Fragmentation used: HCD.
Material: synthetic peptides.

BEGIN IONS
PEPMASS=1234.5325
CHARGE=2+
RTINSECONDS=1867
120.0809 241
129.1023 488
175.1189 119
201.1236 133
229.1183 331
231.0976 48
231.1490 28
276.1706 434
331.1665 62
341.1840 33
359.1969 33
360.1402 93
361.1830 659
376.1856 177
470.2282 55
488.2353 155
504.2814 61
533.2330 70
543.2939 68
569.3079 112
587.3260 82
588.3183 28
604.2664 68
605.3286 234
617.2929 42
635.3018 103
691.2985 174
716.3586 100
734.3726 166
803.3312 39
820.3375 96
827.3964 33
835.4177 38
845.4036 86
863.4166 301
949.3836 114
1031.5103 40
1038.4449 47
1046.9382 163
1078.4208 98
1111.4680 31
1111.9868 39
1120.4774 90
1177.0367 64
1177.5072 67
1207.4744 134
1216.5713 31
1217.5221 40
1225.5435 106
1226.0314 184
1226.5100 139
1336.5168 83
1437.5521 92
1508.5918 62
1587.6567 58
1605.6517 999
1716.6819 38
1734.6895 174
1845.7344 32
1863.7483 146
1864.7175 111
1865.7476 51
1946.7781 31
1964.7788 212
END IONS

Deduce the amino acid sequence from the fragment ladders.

A precursor at m/z 1234.5325 with charge 2+ means a neutral mass of 2467.050 Da.

y series read C-terminus first; origin at water plus a proton (19.018):
y1 175.1189: +156.1011 = R
y(n) 361.1830: +186.0641 = a gap consistent with W, or A + D, or E + G
y(n) 533.2330: +172.0500 = a gap consistent with D + G
y(n) 604.2664: +71.0334 = A
y(n) 691.2985: +87.0321 = S
y(n) 820.3375: +129.0390 = E
y(n) 949.3836: +129.0461 = E
y(n) 1078.4208: +129.0372 = E
y(n) 1207.4744: +129.0536 = E
y(n) 1336.5168: +129.0424 = E
y(n) 1437.5521: +101.0353 = T
y(n) 1508.5918: +71.0397 = A
y(n) 1605.6517: +97.0599 = P
y(n) 1734.6895: +129.0378 = E
y(n) 1863.7483: +129.0588 = E
y(n) 1964.7788: +101.0305 = T
Remainder from the last y ion to MH+: 503.28 = residues left unassigned

Take a proton (1.007) as the start and read the b series from the N-terminus:
b2 229.1183: +228.1110 = a gap consistent with D + L/I, or E + V, or M + P
b3 376.1856: +147.0673 = F
b4 504.2814: +128.0958 = K
b5 605.3286: +101.0472 = T
b6 734.3726: +129.0440 = E
b7 863.4166: +129.0440 = E
b9 1031.5103: +168.0937 = a gap consistent with A + P

These steps get as far as <228.1110>FKTEEPATEEEEESA<172.0500><186.0641>R, leaving the gaps open.

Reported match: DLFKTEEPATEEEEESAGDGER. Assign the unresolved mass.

228.1110: DL, 228.111 by calculation
172.0500: GD, 172.048 by calculation
186.0641: GE, 186.064 by calculation
The peptide's calculated mass is 2467.051 Da.

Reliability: very high
Assignments: 120.0809: Imm-F, 175.1189: y_1, 201.1236: a_2, 229.1183: b_2, 231.0976: internal-TE, 276.1706: internal-FK, 360.1402: internal-TEE, 361.1830: y_3, 376.1856: b_3, 488.2353: internal-KTEE, 504.2814: b_4, 533.2330: y_5, 587.3260: b_5-H2O, 604.2664: y_6, 605.3286: b_5, 691.2985: y_7, 716.3586: b_6-H2O, 734.3726: b_6, 803.3312: y_15++, 820.3375: y_8, 835.4177: a_7, 845.4036: b_7-H2O, 863.4166: b_7, 949.3836: y_9, 1031.5103: b_9, 1038.4449: y_19-NH3++, 1046.9382: y_19++, 1078.4208: y_10, 1111.4680: y_20-H2O++, 1120.4774: y_20++, 1177.0367: y_21++, 1207.4744: y_11, 1225.5435: precursor-H2O++, 1226.0314: precursor-NH3++, 1336.5168: y_12, 1437.5521: y_13, 1508.5918: y_14, 1587.6567: y_15-H2O, 1605.6517: y_15, 1716.6819: y_16-H2O, 1734.6895: y_16, 1845.7344: y_17-H2O, 1863.7483: y_17, 1946.7781: y_18-H2O, 1964.7788: y_18